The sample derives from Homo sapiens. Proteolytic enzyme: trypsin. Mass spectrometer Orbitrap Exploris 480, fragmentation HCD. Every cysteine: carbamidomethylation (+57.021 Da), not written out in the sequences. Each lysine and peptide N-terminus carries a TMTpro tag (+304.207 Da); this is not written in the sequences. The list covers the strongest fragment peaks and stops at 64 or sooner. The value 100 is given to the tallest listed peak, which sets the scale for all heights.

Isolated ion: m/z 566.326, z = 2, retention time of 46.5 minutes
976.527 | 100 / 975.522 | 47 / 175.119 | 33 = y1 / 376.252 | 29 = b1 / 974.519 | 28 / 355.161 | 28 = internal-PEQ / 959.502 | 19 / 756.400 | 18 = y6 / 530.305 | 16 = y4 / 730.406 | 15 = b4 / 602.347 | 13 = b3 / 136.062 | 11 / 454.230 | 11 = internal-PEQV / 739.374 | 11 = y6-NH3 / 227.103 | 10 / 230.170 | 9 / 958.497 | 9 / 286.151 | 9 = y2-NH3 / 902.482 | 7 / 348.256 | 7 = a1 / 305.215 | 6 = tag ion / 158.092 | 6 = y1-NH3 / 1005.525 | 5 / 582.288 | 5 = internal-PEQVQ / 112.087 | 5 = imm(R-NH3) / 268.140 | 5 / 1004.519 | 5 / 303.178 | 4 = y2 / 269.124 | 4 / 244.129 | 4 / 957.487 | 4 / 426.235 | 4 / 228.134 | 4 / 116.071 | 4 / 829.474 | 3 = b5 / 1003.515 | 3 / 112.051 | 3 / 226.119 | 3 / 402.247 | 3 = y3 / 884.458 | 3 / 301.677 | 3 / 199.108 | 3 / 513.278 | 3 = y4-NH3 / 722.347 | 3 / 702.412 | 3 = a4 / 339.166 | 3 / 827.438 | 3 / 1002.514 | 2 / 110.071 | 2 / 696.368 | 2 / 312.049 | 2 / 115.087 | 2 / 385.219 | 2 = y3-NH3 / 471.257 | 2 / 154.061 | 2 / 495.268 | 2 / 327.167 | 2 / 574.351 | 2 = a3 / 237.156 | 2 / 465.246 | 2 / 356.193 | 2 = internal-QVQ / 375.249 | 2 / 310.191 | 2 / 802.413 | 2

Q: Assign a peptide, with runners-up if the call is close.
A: APEQVQR
Posterior probability: 99%
Next best: none

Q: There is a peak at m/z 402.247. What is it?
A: The ion observed at m/z 402.247 is y3. It represents the last 3 residues (VQR), charge 1+.

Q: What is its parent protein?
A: 2-oxoglutarate dehydrogenase-like, mitochondrial (OGDHL, Q9ULD0), residues 880 to 886.

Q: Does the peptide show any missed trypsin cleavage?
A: It has none.